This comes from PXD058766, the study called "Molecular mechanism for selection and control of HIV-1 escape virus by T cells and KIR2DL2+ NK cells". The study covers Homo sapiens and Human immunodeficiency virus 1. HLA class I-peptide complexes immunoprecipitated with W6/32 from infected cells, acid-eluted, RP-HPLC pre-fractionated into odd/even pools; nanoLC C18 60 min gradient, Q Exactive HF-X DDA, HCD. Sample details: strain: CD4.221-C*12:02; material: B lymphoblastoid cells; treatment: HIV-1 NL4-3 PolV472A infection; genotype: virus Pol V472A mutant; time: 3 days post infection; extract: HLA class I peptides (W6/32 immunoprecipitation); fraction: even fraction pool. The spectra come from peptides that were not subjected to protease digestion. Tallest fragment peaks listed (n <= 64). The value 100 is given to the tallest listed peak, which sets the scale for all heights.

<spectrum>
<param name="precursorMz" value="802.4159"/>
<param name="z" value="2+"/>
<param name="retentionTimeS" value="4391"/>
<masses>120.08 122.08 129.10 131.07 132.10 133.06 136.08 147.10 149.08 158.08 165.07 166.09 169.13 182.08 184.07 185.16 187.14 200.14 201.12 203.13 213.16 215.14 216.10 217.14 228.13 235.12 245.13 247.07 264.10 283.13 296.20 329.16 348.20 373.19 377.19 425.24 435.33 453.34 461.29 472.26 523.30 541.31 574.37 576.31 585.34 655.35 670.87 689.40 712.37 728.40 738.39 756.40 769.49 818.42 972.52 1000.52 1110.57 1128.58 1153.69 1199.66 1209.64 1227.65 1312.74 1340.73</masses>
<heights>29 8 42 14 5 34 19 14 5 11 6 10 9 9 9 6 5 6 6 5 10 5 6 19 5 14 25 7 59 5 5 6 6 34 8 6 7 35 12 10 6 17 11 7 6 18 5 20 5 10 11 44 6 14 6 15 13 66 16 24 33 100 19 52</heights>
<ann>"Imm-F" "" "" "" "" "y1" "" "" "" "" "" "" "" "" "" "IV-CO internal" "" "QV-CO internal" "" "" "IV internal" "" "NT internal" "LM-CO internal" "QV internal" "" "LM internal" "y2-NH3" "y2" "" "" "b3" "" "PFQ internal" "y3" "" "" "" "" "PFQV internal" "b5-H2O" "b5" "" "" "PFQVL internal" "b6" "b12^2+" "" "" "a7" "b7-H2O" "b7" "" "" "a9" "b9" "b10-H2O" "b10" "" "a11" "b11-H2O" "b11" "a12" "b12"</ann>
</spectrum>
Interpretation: GDRIVNTPFQVLMN
Probability correct: 99%
Formula: C70H114N20O21S; Calculated monoisotopic mass: 1602.8188 Da; Precursor error: -1.0 ppm; Share of listed intensity explained: 67%; Source protein: Transmembrane 9 superfamily member 4 (TM9SF4, Q92544); Protein positions: 82-95; Protein's organism: Homo sapiens